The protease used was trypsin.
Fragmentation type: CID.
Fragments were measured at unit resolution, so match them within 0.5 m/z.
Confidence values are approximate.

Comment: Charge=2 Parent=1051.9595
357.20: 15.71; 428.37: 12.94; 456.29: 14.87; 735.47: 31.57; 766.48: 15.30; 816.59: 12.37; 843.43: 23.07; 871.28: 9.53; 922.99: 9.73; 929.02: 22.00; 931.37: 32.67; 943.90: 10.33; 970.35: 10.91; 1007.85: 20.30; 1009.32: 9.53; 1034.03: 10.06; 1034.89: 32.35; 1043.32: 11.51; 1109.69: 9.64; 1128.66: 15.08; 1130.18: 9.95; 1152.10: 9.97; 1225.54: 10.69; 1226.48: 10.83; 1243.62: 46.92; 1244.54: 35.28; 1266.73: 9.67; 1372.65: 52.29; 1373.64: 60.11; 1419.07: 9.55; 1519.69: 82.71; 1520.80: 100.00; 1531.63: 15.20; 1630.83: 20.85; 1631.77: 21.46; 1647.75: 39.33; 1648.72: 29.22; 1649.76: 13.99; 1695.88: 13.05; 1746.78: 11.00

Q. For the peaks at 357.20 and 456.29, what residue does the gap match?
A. Spacing 99.09 -> valine (V), residue mass 99.07.

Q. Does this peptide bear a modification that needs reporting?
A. No, there is none to report.

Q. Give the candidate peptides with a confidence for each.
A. IENVQFEDDDYYYYVK, probability 0.99

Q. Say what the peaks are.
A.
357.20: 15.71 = b3+; 428.37: 12.94 = a4+; 456.29: 14.87 = b4+; 735.47: 31.57 = y5+; 766.48: 15.30 = ?; 816.59: 12.37 = ?; 843.43: 23.07 = b7-NH3+; 871.28: 9.53 = ?; 922.99: 9.73 = ?; 929.02: 22.00 = ?; 931.37: 32.67 = y14++; 943.90: 10.33 = ?; 970.35: 10.91 = ?; 1007.85: 20.30 = ?; 1009.32: 9.53 = ?; 1034.03: 10.06 = ?; 1034.89: 32.35 = ?; 1043.32: 11.51 = precursor-H2O++; 1109.69: 9.64 = ?; 1128.66: 15.08 = y8+; 1130.18: 9.95 = ?; 1152.10: 9.97 = ?; 1225.54: 10.69 = y9-H2O+; 1226.48: 10.83 = y9-NH3+; 1243.62: 46.92 = y9+; 1244.54: 35.28 = y9+ iso1; 1266.73: 9.67 = ?; 1372.65: 52.29 = y10+; 1373.64: 60.11 = ?; 1419.07: 9.55 = ?; 1519.69: 82.71 = y11+; 1520.80: 100.00 = ?; 1531.63: 15.20 = b12+; 1630.83: 20.85 = ?; 1631.77: 21.46 = ?; 1647.75: 39.33 = y12+; 1648.72: 29.22 = y12+ iso1; 1649.76: 13.99 = ?; 1695.88: 13.05 = ?; 1746.78: 11.00 = y13+

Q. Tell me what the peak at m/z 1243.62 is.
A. The signal at m/z 1243.62 is annotated y9+: the last 9 residues (DDDYYYYVK), charge 1+.

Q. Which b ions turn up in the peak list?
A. b3, b4 and b12.

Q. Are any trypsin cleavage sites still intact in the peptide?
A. None were missed.